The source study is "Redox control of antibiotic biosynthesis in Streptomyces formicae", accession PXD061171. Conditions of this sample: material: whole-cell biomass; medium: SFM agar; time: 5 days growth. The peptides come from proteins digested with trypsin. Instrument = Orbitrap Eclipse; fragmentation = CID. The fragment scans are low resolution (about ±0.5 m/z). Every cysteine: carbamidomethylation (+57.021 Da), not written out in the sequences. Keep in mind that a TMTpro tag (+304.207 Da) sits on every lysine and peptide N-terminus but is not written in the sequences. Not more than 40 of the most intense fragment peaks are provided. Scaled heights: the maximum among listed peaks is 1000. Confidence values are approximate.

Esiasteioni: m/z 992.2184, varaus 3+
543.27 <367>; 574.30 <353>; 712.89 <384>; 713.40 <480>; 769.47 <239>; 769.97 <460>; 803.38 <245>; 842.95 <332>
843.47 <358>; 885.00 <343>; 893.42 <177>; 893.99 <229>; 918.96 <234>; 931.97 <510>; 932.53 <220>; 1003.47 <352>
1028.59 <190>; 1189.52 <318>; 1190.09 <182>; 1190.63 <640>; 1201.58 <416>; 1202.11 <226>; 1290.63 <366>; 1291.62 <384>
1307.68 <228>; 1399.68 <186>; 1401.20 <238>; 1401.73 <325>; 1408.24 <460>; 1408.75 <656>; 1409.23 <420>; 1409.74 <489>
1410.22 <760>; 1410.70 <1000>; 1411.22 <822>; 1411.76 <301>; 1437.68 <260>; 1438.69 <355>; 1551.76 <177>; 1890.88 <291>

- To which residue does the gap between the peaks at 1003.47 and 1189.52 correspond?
  The residue matching the gap of 186.05 is tryptophan (W), residue mass 186.08.

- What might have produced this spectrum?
  GPHGKPLEIFTWTVNDAASAVR
Confidence: secure, 99%

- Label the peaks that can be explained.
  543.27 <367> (b5^2); 574.30 <353> (y6); 712.89 <384> (unassigned); 713.40 <480> (b8^2); 769.47 <239> (b9^2); 769.97 <460> (unassigned); 803.38 <245> (y8); 842.95 <332> (unassigned)
843.47 <358> (b10^2); 885.00 <343> (unassigned); 893.42 <177> (unassigned); 893.99 <229> (b11^2); 918.96 <234> (unassigned); 931.97 <510> (unassigned); 932.53 <220> (unassigned); 1003.47 <352> (y10)
1028.59 <190> (b13-NH3^2 or b13-H2O^2); 1189.52 <318> (y11); 1190.09 <182> (unassigned); 1190.63 <640> (y19^2); 1201.58 <416> (b16^2); 1202.11 <226> (unassigned); 1290.63 <366> (y12); 1291.62 <384> (unassigned)
1307.68 <228> (y21^2); 1399.68 <186> (unassigned); 1401.20 <238> (b21^2); 1401.73 <325> (unassigned); 1408.24 <460> (unassigned); 1408.75 <656> (unassigned); 1409.23 <420> (unassigned); 1409.74 <489> (unassigned)
1410.22 <760> (unassigned); 1410.70 <1000> (unassigned); 1411.22 <822> (unassigned); 1411.76 <301> (unassigned); 1437.68 <260> (y13); 1438.69 <355> (unassigned); 1551.76 <177> (unassigned); 1890.88 <291> (unassigned)

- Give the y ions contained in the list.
  y6, y8, y10, y11, y12, y13, y19 and y21.

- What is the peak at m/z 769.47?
  Peak m/z 769.47 -> b9^2: the first 9 residues (GPHGKPLEI), charge 2+.

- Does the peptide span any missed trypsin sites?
  It has none.

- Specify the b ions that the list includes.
  b5, b8, b9, b10, b11, b16 and b21.